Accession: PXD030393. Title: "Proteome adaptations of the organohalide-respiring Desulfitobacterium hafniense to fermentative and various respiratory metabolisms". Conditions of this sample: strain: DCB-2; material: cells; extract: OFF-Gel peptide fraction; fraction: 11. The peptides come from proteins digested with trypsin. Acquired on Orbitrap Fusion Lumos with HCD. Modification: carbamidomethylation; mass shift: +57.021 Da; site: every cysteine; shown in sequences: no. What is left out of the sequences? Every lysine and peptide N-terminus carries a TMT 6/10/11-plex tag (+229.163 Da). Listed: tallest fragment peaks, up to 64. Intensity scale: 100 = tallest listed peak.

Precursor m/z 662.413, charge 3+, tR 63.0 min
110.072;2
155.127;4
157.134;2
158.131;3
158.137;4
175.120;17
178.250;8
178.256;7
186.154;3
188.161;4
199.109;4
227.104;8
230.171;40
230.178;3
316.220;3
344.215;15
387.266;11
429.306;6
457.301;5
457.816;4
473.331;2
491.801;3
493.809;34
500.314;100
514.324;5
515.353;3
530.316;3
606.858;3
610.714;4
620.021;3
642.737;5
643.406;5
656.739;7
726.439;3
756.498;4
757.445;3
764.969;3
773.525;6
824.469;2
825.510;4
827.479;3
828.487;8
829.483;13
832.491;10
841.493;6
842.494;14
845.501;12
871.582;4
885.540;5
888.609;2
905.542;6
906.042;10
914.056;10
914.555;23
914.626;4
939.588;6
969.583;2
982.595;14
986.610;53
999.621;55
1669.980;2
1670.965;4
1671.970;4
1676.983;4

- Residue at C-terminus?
  Residue: arginine (R).

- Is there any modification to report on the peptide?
  No, nothing to report.

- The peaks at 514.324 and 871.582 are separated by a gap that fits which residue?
  A gap of 357.258 fits lysine (K) with a TMT 6/10/11-plex tag, residue mass 357.258.

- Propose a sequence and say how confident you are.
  {"NLGKDPEIQKR": 0.99}

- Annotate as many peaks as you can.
  y1 at 175.120, internal PE-CO at 199.109, internal PE at 227.104, cleaved tag at 230.171, a1 at 316.220, b1 at 344.215, y4^2+ at 387.266, a2 at 429.306, b2 at 457.301, y6-NH3^2+ at 491.801, b5^2+ at 493.809, y6^2+ at 500.314, b3 at 514.324, y2-NH3 at 515.353, internal GKD at 530.316, b7^2+ at 606.858, internal LGKD at 643.406, precursor-NH3^3+ at 656.739, y4-NH3 at 756.498, y9^2+ at 764.969, y4 at 773.525, internal PEIQK at 825.510, b4 at 871.582, y5-NH3 at 885.540, b5-NH3 at 969.583, y6-NH3 at 982.595, b5 at 986.610, y6 at 999.621

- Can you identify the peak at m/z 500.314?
  m/z 500.314 is assigned as y6^2+, that is, the last 6 residues (PEIQKR), charge 2+.